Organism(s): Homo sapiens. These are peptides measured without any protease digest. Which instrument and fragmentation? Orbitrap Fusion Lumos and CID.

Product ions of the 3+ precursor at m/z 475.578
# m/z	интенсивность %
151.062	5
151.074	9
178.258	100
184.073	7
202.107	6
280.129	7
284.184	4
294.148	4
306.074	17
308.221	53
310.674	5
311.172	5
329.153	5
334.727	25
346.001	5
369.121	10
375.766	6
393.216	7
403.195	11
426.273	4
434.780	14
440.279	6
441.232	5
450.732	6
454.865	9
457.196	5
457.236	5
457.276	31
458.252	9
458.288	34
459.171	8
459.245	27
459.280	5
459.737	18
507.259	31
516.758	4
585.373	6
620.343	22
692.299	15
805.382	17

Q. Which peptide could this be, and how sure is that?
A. REYQDLLNVKM[+15.9949]
Estimated confidence: almost certain
Also possible: none

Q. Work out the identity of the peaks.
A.
m/z 507.259: y4
m/z 620.343: y5
m/z 459.737: b7^2+
m/z 805.382: b6
m/z 692.299: b5
m/z 403.195: b6^2+
m/z 393.216: y3
m/z 450.732: b7-18^2+
m/z 310.674: y5^2+
m/z 516.758: b8^2+
m/z 294.148: y2

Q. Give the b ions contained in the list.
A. b5, b6, b7 and b8.

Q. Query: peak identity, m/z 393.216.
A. m/z 393.216 is identified as y3, representing the last 3 residues (VKM), charge 1+.